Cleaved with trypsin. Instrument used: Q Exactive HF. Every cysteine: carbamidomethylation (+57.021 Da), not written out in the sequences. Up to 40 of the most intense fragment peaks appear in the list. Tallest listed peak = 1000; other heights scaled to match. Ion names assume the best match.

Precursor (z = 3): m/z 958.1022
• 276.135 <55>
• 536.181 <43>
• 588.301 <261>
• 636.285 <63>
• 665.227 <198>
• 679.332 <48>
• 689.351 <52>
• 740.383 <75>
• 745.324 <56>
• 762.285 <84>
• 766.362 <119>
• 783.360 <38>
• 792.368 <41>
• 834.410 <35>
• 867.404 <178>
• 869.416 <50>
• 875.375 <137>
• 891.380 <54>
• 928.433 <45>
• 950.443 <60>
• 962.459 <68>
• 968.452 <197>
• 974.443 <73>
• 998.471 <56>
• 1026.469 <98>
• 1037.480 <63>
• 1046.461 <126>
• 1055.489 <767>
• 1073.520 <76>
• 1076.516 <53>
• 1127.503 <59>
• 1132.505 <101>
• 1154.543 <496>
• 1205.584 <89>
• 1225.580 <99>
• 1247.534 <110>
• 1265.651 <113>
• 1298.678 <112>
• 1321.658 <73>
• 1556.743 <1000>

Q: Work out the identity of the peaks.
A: {"y5": 679.33, "y6": 766.36, "y7": 867.40, "y8": 968.45, "y9": 1055.49, "y10": 1154.54, "y11": 1225.58, "y14^2+": 792.37, "b4": 536.18, "b5": 665.23, "b6": 762.29, "b7": 875.38, "b8": 974.44, "y8-18": 950.44, "y9-18": 1037.48, "y14-18^2+": 783.36}

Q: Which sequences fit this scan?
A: CVM(ox)EEPIVDTVDENAVSTTSCCVLK (0.99)

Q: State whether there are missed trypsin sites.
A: No site was missed.

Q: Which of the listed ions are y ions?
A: y5, y6, y7, y8, y9, y10, y11 and y14.